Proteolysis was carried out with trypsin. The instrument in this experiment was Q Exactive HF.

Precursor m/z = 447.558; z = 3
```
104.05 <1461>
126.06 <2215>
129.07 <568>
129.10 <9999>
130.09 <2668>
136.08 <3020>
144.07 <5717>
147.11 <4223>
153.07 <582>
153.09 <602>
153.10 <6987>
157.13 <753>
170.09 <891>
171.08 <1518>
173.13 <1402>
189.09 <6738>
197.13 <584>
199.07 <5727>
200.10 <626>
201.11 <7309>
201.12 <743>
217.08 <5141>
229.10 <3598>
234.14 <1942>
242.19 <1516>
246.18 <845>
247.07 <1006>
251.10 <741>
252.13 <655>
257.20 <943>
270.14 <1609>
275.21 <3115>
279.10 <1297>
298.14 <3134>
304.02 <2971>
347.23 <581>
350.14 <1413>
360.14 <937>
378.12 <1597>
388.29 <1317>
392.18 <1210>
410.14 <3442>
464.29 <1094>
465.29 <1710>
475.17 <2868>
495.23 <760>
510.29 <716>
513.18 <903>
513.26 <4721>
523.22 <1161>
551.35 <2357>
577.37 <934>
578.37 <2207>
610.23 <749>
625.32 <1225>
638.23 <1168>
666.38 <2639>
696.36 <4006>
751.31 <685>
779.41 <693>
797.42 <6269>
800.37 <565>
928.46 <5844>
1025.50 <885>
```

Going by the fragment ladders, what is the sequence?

The precursor ion (m/z 447.558, charge 3+) has a neutral mass of 1339.652 Da.

Take water plus a proton (19.018) as the start and read the y series from the C-terminus:
y1 147.11: +128.09 = K
y2 275.21: +128.10 = K
y3 388.29: +113.08 = L/I
y4 551.35: +163.06 = Y
y5 666.38: +115.03 = D
y6 797.42: +131.04 = M
y7 928.46: +131.04 = M
Gap between the last y ion and the whole peptide (MH+): 412.20 = a gap, not read here

That gives [412.20 Da]MMDYLKK; these steps do not settle the rest. Mass does not tell L from I, so L stands for either.

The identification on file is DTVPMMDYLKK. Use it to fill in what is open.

Gap 412.20 -> DTVP (412.196)
Whole peptide: calculated 1339.652 Da, measured 1339.652.

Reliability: 99%
Ions assigned:
immonium M: 104.05
y1-H2O: 129.10
y1-NH3: 130.09
immonium Y: 136.08
y1: 147.11
TV-CO internal: 173.13
a2: 189.09
VP internal: 197.13
b2-H2O: 199.07
PM-CO internal: 201.11
TV internal: 201.12
b2: 217.08
PM internal: 229.10
LK internal: 242.19
MD internal: 247.07
DY-CO internal: 251.10
y2-H2O: 257.20
y2: 275.21
DY internal: 279.10
b3-H2O: 298.14
PMM internal: 360.14
MMD internal: 378.12
y3: 388.29
DYL internal: 392.18
MDY internal: 410.14
PMMD internal: 475.17
y8++: 513.26
MDYL internal: 523.22
y4: 551.35
PMMDY internal: 638.23
y5: 666.38
PMMDYL internal: 751.31
y6-H2O: 779.41
y6: 797.42
y7: 928.46